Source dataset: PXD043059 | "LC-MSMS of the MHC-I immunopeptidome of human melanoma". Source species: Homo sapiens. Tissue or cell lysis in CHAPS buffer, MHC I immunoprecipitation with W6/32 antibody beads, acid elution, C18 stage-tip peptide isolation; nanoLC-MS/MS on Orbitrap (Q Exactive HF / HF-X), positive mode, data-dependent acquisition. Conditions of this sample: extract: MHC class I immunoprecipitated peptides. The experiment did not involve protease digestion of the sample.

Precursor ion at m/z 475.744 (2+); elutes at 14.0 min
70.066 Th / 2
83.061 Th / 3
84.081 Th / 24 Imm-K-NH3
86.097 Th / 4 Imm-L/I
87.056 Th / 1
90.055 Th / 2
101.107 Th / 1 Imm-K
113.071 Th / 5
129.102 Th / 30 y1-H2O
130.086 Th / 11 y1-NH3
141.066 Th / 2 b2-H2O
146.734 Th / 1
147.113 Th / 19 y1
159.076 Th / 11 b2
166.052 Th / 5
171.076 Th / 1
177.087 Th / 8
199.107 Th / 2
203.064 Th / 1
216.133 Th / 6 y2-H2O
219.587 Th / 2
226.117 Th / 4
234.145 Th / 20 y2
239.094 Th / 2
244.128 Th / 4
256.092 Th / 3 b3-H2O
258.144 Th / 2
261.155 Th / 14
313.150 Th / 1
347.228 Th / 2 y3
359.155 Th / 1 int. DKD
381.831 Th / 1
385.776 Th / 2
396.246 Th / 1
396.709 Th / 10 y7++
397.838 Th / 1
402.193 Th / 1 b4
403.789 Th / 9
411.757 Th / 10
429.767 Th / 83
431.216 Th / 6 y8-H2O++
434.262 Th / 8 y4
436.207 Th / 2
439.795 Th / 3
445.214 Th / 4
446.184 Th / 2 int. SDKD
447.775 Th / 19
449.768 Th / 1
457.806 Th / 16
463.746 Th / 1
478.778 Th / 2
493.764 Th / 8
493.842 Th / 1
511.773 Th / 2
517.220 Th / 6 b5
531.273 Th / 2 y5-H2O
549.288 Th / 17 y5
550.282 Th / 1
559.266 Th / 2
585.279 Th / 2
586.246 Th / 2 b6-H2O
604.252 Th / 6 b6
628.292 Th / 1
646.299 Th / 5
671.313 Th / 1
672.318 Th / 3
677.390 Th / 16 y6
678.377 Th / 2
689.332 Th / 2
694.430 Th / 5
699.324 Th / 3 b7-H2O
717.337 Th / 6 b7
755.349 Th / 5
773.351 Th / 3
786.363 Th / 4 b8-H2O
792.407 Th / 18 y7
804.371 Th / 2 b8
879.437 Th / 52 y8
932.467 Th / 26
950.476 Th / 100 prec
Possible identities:
1. ASDKDSLSK, very high
Elemental formula: C38H67N11O17
Calculated monoisotopic mass: 949.4716 Da
Backbone bonds with an ion: 8 of 8
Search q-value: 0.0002
Protein: Protein PRRC2C (PRRC2C, Q9Y520)
Species: Homo sapiens
Neutral mass: 949.473 Da